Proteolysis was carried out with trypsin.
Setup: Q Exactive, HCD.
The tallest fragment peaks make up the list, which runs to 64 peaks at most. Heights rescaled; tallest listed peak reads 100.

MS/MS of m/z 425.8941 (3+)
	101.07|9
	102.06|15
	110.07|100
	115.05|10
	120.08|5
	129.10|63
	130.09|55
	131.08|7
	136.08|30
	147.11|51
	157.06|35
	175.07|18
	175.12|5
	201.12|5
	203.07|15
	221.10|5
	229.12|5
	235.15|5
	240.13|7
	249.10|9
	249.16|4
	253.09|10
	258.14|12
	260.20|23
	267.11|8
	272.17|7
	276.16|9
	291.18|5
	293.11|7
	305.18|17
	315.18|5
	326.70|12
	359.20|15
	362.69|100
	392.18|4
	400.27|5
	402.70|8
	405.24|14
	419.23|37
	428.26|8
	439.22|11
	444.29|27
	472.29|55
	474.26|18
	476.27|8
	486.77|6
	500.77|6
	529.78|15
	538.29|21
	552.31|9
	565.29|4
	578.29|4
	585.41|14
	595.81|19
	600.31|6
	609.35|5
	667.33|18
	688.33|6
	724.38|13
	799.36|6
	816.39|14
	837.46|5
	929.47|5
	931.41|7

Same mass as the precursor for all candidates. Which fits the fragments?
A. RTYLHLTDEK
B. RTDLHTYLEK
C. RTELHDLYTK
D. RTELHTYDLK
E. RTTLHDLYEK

Chosen: E (RTTLHDLYEK). b and y ions matched: 4 for A, 7 for B, 2 for C, 4 for D and 16 for E.

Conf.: confident
Peak labels: immonium E 102.06 | immonium H 110.07 | y1-H2O 129.10 | y1-NH3 130.09 | immonium Y 136.08 | y1 147.11 | internal-DL-CO 201.12 | internal-DL 229.12 | internal-HD 253.09 | y2-H2O 258.14 | y2 276.16 | internal-YE 293.11 | b5^2 305.18 | b3 359.20 | b6^2 362.69 | internal-DLY 392.18 | y6^2 402.70 | b7^2 419.23 | y3 439.22 | a4 444.29 | b4 472.29 | b8^2 500.77 | y4 552.31 | b9^2 565.29 | b5 609.35 | y5 667.33 | b6 724.38 | b7 837.46